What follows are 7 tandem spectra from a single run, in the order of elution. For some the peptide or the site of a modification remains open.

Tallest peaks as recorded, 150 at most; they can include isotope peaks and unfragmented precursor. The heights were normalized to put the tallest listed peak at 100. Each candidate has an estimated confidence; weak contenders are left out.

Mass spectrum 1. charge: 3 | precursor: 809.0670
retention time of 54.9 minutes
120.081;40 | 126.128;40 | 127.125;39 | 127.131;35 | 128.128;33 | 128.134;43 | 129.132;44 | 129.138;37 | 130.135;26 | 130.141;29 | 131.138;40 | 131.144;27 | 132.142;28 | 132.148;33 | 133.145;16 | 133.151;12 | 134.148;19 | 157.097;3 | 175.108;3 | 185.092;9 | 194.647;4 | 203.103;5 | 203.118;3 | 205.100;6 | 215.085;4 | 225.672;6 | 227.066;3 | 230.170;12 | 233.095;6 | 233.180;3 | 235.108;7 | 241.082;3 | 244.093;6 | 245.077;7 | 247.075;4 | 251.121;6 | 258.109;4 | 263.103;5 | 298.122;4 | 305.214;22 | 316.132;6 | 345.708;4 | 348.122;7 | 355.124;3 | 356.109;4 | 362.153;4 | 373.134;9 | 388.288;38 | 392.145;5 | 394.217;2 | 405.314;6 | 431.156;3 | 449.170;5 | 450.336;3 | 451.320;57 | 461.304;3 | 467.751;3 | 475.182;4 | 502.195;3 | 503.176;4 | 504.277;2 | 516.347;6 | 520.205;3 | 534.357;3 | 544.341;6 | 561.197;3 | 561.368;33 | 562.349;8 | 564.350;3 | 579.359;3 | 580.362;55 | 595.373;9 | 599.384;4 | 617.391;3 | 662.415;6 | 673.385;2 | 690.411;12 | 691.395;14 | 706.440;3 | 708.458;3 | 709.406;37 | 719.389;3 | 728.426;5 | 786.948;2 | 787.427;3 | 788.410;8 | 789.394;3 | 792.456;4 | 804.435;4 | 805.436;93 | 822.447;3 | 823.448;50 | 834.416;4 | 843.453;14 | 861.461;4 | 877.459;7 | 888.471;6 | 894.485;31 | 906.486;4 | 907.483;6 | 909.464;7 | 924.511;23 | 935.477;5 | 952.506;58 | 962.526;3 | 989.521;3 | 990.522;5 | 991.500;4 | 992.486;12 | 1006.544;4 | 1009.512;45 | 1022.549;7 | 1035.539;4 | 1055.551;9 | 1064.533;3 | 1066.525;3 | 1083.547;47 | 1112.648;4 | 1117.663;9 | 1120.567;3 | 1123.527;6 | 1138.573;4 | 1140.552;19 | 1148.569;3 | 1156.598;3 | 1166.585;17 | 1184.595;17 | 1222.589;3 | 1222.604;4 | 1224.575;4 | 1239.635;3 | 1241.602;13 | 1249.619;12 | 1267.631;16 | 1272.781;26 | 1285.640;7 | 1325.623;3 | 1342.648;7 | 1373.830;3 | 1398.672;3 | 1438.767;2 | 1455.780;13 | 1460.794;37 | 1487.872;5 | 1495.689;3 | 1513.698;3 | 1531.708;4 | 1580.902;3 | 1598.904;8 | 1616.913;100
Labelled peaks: y1 451.320 | y2 580.362 | y3 709.406 | y4 823.448 | y5 894.485 | y6 1009.512 | y7 1140.552 | y8 1241.602 | y9 1342.648 | b2 561.368 | b3 690.411 | b3(2+) 345.708 | b4 805.436 | b5 952.506 | b6 1083.547 | b7 1184.595 | b8 1285.640 | b10 1531.708 | y2-H2O 562.349 | y3-H2O 691.395 | y5-NH3 877.459 | y6-H2O 991.500 | y6-NH3 992.486 | y7-NH3 1123.527 | y8-NH3 1224.575 | y9-NH3 1325.623 | b2-NH3 544.341 | b3-NH3 673.385 | b4-H2O 787.427 | b4-NH3 788.410 | b4-H2O(2+) 394.217 | b5-NH3 935.477 | b5-H2O(2+) 467.751 | b6-NH3 1066.525 | b7-H2O 1166.585 | b8-H2O 1267.631 | b9-H2O 1398.672 | b10-H2O 1513.698 | a1 405.314 | a3 662.415 | a5 924.511 | a6 1055.551 | a7 1156.598 | internal-TT-CO 175.108 | internal-TT-H2O 185.092 | internal-TT 203.103 | internal-MT-CO 205.100 | internal-MT-H2O 215.085 | internal-ED-H2O 227.066 | internal-MT 233.095 | internal-DF-CO 235.108 | internal-NE 244.093 | internal-ED 245.077 | internal-MD 247.075 | internal-QE 258.109 | internal-DF 263.103 | internal-TMD 348.122 | internal-QED-H2O 355.124 | internal-QED 373.134 | internal-EDF 392.145 | internal-TTMD 449.170 | internal-QEDF 520.205 | immonium F 120.081 | intact tag 305.214 | tag reporter 126.128 | tag reporter 127.125 | tag reporter 127.131 | tag reporter 128.128 | tag reporter 128.134 | tag reporter 129.132 | tag reporter 129.138 | tag reporter 130.135 | tag reporter 130.141 | tag reporter 131.138 | tag reporter 131.144 | tag reporter 132.142 | tag reporter 132.148 | tag reporter 133.145 | tag reporter 133.151 | tag reporter 134.148
Hits:
1. K(tmtpro)QEDFMTTMDANEEK(tmtpro)	60%
2. (tmtpro)-KQEDFMTTMDANEEK(tmtpro)	40%
The peaks do not settle the modification site.
Precursor neutral mass: 2424.179 Da

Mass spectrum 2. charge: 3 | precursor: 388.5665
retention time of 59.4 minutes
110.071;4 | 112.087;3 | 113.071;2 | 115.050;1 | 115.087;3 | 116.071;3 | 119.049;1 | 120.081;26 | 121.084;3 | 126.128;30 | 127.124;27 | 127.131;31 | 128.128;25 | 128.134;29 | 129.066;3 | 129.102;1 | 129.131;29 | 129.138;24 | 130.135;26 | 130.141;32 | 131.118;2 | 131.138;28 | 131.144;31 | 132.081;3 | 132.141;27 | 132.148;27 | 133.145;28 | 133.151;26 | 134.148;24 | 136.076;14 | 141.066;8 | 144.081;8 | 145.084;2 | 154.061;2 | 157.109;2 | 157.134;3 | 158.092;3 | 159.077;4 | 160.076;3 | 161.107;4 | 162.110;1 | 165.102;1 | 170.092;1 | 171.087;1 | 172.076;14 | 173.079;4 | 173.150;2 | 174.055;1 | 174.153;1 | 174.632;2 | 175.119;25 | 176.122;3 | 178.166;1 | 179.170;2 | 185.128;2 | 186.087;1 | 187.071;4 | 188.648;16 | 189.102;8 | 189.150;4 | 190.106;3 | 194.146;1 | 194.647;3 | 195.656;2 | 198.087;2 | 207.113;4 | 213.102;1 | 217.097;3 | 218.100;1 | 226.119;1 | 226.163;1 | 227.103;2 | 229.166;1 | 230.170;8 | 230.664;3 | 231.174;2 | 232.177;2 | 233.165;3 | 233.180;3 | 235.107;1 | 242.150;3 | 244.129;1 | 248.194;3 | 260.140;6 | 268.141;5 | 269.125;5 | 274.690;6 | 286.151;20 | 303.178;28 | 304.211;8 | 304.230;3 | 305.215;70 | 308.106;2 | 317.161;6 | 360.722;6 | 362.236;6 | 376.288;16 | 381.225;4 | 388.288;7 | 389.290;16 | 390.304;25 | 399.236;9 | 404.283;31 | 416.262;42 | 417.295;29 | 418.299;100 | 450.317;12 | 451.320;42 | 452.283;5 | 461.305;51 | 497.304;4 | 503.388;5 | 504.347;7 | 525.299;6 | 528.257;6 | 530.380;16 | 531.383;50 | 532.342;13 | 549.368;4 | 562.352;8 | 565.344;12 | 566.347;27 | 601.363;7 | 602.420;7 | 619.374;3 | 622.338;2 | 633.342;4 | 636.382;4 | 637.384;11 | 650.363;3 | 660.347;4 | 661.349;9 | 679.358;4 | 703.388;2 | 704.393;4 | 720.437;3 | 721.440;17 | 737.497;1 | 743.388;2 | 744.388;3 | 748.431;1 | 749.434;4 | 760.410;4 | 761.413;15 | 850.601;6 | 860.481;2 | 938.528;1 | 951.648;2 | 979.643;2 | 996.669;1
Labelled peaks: y1 175.119 | y2 303.178 | y3 416.262 | y6 703.388 | y7 760.410 | b1 404.283 | b2 461.305 | b3 532.342 | b4 601.363 | b5 748.431 | y1-H2O 157.109 | y1-NH3 158.092 | y2-NH3 286.151 | y3-NH3 399.236 | y7-NH3 743.388 | a1 376.288 | a3 504.347 | a5 720.437 | internal-GAS(-h2o) 198.087 | immonium R-NH3 112.087 | immonium F 120.081 | intact tag 305.215 | tag reporter 126.128 | tag reporter 127.124 | tag reporter 127.131 | tag reporter 128.128 | tag reporter 128.134 | tag reporter 129.131 | tag reporter 129.138 | tag reporter 130.135 | tag reporter 130.141 | tag reporter 131.138 | tag reporter 131.144 | tag reporter 132.141 | tag reporter 132.148 | tag reporter 133.145 | tag reporter 133.151 | tag reporter 134.148 | immonium F 13C 121.084 | y1 13C 176.122
Hits:
1. (tmtpro)-VGAS(-h2o)FLQR	70%
2. none of these	30%
Precursor neutral mass: 1162.678 Da

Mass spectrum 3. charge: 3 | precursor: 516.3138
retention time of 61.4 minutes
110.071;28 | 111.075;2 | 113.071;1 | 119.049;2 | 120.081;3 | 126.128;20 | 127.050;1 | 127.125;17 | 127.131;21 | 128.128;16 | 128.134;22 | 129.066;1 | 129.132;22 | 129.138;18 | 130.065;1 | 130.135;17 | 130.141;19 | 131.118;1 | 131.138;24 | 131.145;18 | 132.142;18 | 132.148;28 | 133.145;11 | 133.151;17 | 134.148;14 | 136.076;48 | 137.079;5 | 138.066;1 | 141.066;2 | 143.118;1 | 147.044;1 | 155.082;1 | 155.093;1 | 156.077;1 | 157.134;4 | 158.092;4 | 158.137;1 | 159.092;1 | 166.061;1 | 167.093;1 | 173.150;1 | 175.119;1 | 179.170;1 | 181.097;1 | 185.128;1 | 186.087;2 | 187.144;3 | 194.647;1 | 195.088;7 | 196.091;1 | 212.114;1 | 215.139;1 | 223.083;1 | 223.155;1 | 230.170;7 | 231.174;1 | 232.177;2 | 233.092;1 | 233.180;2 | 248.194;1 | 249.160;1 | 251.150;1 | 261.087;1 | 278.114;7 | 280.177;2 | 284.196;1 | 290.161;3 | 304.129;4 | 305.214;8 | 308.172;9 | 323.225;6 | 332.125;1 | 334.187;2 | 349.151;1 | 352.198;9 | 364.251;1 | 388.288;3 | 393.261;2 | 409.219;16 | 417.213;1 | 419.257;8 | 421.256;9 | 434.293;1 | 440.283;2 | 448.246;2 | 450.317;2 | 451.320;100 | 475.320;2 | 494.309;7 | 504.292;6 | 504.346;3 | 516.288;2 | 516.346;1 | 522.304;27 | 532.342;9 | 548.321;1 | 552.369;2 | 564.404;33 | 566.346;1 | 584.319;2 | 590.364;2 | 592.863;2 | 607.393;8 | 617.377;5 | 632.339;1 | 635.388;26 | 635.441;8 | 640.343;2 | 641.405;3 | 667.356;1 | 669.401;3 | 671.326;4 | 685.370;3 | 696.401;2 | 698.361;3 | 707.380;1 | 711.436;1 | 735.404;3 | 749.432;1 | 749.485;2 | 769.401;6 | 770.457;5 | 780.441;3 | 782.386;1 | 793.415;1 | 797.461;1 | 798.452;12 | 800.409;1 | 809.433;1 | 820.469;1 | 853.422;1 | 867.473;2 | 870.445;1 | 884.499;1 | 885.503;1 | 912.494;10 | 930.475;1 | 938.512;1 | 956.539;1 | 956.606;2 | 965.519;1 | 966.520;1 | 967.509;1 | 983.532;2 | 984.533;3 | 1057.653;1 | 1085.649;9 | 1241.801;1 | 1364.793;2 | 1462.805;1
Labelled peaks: y1 451.320 | y2 564.404 | y3 635.441 | y4 749.485 | b2 215.139 | b3 352.198 | b4 409.219 | b5 522.304 | b6 635.388 | b7 798.452 | b8 912.494 | b9 983.532 | y1-NH3 434.293 | b3-H2O 334.187 | b5-H2O 504.292 | b6-H2O 617.377 | b7-H2O 780.441 | b9-H2O 965.519 | a2 187.144 | a5 494.309 | a6 607.393 | a7 770.457 | a8 884.499 | internal-AL-CO 157.134 | internal-NA-CO 158.092 | internal-HG-CO 167.093 | internal-AL 185.128 | internal-NA 186.087 | internal-HG 195.088 | internal-IH-CO 223.155 | internal-IH 251.150 | internal-YN 278.114 | internal-GLI 284.196 | internal-IHG 308.172 | internal-YNA 349.151 | internal-IHGL 421.256 | immonium H 110.071 | immonium Y 136.076 | intact tag 305.214 | tag reporter 126.128 | tag reporter 127.125 | tag reporter 127.131 | tag reporter 128.128 | tag reporter 128.134 | tag reporter 129.132 | tag reporter 129.138 | tag reporter 130.135 | tag reporter 130.141 | tag reporter 131.138 | tag reporter 131.145 | tag reporter 132.142 | tag reporter 132.148 | tag reporter 133.145 | tag reporter 133.151 | tag reporter 134.148 | immonium H 13C 111.075 | immonium Y 13C 137.079 | internal-AL-CO 13C 158.137 | internal-HG 13C 196.091 | a8 13C 885.503
Hits:
1. TIHGLIYNALK(tmtpro)	99%
Theoretical neutral mass: 1545.9204 Da
Precursor neutral mass: 1545.920 Da

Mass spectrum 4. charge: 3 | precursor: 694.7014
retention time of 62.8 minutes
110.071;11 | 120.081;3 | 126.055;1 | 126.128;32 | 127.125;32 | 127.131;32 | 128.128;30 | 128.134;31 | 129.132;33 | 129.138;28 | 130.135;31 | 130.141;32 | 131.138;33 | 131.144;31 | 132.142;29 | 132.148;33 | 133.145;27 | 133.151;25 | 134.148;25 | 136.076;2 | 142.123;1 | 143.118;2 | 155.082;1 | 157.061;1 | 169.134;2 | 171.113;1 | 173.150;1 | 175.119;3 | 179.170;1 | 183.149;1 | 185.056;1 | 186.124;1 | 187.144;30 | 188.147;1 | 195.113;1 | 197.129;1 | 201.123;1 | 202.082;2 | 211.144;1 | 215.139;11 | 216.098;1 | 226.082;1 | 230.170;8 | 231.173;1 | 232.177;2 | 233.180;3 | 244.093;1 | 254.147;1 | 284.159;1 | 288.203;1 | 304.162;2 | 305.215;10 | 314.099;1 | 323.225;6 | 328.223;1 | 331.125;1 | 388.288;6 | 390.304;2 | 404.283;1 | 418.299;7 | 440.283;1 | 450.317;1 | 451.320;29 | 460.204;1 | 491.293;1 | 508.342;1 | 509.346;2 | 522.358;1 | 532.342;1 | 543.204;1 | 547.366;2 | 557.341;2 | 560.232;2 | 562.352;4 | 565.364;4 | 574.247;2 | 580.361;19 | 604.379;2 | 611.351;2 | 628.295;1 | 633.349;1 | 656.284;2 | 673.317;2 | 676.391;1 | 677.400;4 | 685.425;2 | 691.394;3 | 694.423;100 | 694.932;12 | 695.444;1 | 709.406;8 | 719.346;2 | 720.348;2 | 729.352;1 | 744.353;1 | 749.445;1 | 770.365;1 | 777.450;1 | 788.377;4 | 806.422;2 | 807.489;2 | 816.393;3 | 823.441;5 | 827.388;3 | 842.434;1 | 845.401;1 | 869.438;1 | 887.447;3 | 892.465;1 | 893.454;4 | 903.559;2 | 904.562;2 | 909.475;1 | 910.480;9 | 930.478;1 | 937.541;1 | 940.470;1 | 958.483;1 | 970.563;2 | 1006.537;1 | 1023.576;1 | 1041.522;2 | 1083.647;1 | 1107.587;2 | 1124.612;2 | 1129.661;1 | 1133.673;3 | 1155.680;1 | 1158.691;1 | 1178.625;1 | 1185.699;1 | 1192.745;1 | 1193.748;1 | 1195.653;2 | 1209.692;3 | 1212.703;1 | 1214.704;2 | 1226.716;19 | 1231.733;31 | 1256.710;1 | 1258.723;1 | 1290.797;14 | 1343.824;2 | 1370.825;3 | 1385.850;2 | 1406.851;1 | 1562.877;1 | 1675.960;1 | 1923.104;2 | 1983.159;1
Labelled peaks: y1 451.320 | y2 580.361 | y3 709.406 | y4 823.441 | y5 910.480 | y7 1124.612 | y8 1195.653 | b2 215.139 | b3 328.223 | b8 788.377 | b9 887.447 | b10 958.483 | y2-H2O 562.352 | y3-H2O 691.394 | y4-NH3 806.422 | y5-H2O 892.465 | y5-NH3 893.454 | y6-NH3 1006.537 | y7-NH3 1107.587 | y8-NH3 1178.625 | b2-H2O 197.129 | b8-H2O 770.365 | b9-H2O 869.438 | b10-H2O 940.470 | b11-H2O 1041.522 | a2 187.144 | internal-SNE 331.125 | intact tag 305.215 | tag reporter 126.128 | tag reporter 127.125 | tag reporter 127.131 | tag reporter 128.128 | tag reporter 128.134 | tag reporter 129.132 | tag reporter 129.138 | tag reporter 130.135 | tag reporter 130.141 | tag reporter 131.138 | tag reporter 131.144 | tag reporter 132.142 | tag reporter 132.148 | tag reporter 133.145 | tag reporter 133.151 | tag reporter 134.148 | a2 13C 188.147
Hits:
1. TILGSSDNVATLSNEEK(tmtpro)	99%
Theoretical neutral mass: 2081.0813 Da
Precursor neutral mass: 2081.082 Da

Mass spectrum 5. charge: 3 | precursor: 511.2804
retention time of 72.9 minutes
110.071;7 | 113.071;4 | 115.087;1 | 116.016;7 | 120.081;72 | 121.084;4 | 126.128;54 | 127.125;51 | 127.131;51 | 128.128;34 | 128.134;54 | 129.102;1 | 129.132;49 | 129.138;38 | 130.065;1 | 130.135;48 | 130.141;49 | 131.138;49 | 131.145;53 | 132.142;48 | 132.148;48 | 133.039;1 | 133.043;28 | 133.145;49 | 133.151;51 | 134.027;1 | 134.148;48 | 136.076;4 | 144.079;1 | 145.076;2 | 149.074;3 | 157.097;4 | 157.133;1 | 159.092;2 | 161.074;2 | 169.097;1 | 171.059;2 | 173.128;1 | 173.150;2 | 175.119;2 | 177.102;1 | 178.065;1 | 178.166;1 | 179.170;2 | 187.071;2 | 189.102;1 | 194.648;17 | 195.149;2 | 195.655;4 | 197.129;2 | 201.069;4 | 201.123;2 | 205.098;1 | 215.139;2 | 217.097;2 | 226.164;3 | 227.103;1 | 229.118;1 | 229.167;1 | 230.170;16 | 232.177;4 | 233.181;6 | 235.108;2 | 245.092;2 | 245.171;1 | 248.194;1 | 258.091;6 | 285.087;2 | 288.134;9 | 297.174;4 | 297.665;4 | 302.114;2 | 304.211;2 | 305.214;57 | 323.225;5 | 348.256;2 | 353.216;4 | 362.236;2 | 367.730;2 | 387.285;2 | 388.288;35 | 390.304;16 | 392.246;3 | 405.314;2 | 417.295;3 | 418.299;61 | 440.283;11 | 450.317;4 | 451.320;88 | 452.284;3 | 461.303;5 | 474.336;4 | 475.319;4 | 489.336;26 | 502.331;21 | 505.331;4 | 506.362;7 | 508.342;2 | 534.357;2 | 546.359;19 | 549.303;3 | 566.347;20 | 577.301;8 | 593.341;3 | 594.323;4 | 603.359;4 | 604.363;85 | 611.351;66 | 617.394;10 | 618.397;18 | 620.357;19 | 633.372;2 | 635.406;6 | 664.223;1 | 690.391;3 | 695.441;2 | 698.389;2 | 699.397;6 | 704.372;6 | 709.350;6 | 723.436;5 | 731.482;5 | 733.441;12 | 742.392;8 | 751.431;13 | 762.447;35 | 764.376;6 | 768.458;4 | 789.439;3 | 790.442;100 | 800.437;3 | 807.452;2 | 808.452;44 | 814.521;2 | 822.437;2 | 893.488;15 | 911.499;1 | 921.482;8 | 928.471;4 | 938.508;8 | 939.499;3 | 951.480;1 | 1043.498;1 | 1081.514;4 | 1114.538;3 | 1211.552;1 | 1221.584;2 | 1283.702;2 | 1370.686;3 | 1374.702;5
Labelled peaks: no ion series assigned
Hits: none found
Precursor neutral mass: 1530.819 Da

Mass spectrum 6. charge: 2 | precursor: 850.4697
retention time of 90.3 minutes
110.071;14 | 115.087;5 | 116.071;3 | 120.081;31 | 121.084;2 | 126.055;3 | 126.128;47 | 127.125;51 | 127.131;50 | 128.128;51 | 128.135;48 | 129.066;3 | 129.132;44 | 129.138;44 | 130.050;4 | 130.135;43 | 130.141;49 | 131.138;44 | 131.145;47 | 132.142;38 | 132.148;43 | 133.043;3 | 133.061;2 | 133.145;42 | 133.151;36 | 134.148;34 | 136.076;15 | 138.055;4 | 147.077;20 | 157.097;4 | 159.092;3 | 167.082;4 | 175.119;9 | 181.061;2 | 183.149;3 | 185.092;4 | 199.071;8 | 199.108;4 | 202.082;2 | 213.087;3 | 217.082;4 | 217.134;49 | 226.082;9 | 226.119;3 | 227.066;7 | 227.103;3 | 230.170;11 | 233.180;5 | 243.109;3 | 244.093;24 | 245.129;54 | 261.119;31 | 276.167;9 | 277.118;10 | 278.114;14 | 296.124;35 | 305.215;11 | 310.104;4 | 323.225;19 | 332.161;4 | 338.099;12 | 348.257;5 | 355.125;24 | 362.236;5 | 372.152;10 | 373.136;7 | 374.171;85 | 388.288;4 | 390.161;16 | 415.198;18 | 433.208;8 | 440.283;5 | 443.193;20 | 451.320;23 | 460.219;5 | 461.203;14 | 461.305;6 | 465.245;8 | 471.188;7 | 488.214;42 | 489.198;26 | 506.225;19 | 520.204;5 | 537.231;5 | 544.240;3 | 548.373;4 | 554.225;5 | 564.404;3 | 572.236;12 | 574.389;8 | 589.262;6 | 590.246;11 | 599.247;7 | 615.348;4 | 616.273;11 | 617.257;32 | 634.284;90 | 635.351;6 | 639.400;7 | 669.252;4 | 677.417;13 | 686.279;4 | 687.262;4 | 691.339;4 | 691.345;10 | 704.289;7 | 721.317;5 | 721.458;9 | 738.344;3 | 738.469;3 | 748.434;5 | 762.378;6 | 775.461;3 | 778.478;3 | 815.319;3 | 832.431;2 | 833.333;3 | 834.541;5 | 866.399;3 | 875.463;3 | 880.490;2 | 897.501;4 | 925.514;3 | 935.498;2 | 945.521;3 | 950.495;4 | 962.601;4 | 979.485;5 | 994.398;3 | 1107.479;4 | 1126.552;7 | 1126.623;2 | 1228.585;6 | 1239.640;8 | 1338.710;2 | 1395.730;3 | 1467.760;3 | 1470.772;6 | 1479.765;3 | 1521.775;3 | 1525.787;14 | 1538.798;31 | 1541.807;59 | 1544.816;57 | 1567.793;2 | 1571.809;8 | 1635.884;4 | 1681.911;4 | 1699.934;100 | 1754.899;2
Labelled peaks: y1 175.119 | y2 276.167 | y6 738.344 | y7 866.399 | y8 979.485 | y9 1126.552 | y10 1239.640 | y11 1338.710 | b1 362.236 | b2 461.305 | b3 574.389 | b4 721.458 | b5 834.541 | b6 962.601 | y6-NH3 721.317 | parent 1699.934 | immonium F 120.081 | intact tag 305.215 | tag reporter 126.128 | tag reporter 127.125 | tag reporter 127.131 | tag reporter 128.128 | tag reporter 128.135 | tag reporter 129.132 | tag reporter 129.138 | tag reporter 130.135 | tag reporter 130.141 | tag reporter 131.138 | tag reporter 131.145 | tag reporter 132.142 | tag reporter 132.148 | tag reporter 133.145 | tag reporter 133.151 | tag reporter 134.148 | immonium F 13C 121.084
Hits:
1. (tmtpro)-GVLFLQFGEETR	85%
2. none of these	15%
Theoretical neutral mass: 1698.9266 Da
Precursor neutral mass: 1698.925 Da

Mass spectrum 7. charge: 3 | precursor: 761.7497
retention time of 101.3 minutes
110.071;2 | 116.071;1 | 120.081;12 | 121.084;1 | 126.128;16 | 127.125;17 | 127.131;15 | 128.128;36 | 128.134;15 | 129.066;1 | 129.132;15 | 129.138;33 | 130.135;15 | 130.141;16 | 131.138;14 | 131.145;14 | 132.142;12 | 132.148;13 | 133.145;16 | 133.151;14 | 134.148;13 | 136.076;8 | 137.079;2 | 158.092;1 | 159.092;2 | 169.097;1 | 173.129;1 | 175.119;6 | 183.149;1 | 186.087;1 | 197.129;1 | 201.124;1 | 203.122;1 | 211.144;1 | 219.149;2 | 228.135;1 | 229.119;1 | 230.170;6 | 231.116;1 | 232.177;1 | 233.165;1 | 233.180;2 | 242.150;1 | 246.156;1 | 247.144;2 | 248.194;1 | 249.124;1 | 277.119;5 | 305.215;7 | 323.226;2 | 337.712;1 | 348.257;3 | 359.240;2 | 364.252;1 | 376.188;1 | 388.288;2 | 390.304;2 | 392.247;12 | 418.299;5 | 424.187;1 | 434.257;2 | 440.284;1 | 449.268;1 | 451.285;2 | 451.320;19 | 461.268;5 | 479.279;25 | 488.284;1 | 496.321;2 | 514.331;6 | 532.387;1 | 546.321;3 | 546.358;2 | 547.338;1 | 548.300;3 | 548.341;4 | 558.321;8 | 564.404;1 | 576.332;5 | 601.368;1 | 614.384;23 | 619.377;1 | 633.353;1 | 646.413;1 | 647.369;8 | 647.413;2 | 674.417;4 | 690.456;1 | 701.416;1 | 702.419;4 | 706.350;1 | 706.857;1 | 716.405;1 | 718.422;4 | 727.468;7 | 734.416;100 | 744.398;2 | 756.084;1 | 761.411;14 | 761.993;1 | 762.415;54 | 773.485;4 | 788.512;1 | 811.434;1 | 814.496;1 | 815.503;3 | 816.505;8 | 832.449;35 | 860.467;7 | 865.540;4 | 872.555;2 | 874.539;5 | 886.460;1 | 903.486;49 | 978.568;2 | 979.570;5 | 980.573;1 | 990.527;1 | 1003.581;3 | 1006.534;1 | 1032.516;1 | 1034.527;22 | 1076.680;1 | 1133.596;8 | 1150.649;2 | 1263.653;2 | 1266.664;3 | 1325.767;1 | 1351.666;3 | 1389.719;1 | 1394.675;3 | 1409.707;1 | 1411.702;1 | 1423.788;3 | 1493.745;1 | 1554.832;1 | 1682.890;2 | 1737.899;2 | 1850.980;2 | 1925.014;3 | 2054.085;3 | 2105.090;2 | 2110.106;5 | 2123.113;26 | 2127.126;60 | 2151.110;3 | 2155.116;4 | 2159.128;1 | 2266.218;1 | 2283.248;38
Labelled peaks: y1 451.320 | y2 614.384 | y3 727.468 | y4 874.539 | y5 1003.581 | y6 1150.649 | y13 1850.980 | b2 548.300 | b3 647.369 | b5 832.449 | b6 903.486 | b7 1034.527 | b8 1133.596 | b10 1409.707 | b6-NH3 886.460 | a3 619.377 | a7 1006.534 | parent 2283.248 | internal-VFE 376.188 | internal-FEF 424.187 | immonium F 120.081 | immonium Y 136.076 | intact tag 305.215 | tag reporter 126.128 | tag reporter 127.125 | tag reporter 127.131 | tag reporter 128.128 | tag reporter 128.134 | tag reporter 129.132 | tag reporter 129.138 | tag reporter 130.135 | tag reporter 130.141 | tag reporter 131.138 | tag reporter 131.145 | tag reporter 132.142 | tag reporter 132.148 | tag reporter 133.145 | tag reporter 133.151 | tag reporter 134.148 | immonium F 13C 121.084 | immonium Y 13C 137.079
Hits:
1. (tmtpro)-QN(deam)VNAAMVFEFLYK(tmtpro)	70%
2. (tmtpro)-Q(deam)NVNAAMVFEFLYK(tmtpro)	30%
The peaks do not settle the modification site.
Precursor neutral mass: 2282.227 Da

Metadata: The sample under study is from Rattus norvegicus. The sample: material: hippocampus; time: young adult (8 weeks old at start); tmt mix: ethanol gavage and water gavage rats; fraction: 12. The peptides come from proteins digested with trypsin. Data were collected on Q Exactive HF.